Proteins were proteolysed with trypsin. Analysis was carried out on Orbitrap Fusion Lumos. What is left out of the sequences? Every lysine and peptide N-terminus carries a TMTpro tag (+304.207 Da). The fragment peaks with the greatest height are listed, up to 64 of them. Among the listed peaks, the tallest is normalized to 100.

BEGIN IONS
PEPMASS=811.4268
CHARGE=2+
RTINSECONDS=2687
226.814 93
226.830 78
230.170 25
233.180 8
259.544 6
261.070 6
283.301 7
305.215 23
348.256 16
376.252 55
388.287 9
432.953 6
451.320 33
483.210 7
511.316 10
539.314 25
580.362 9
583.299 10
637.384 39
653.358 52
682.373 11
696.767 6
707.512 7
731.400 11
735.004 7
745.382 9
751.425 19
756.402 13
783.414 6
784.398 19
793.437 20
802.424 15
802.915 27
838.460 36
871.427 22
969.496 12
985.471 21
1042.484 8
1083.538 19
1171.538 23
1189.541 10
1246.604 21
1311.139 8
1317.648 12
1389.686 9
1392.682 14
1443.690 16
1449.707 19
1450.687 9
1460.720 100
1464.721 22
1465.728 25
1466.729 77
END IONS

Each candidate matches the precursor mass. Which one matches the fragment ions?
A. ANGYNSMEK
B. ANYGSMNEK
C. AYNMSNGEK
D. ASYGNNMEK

(C)
Matched b and y ions by option: 6 for A, 8 for B, 16 for C and 6 for D.

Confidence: 99%
Fragment assignments: cleaved tag at 305.215 | a1 at 348.256 | b1 at 376.252 | y1 at 451.320 | a2 at 511.316 | b2 at 539.314 | y2 at 580.362 | y3 at 637.384 | b3 at 653.358 | y4 at 751.425 | a4 at 756.402 | b4 at 784.398 | precursor-H2O++ at 802.424 | precursor-NH3++ at 802.915 | y5 at 838.460 | b5 at 871.427 | y6 at 969.496 | b6 at 985.471 | b7 at 1042.484 | y7 at 1083.538 | b8 at 1171.538 | y8 at 1246.604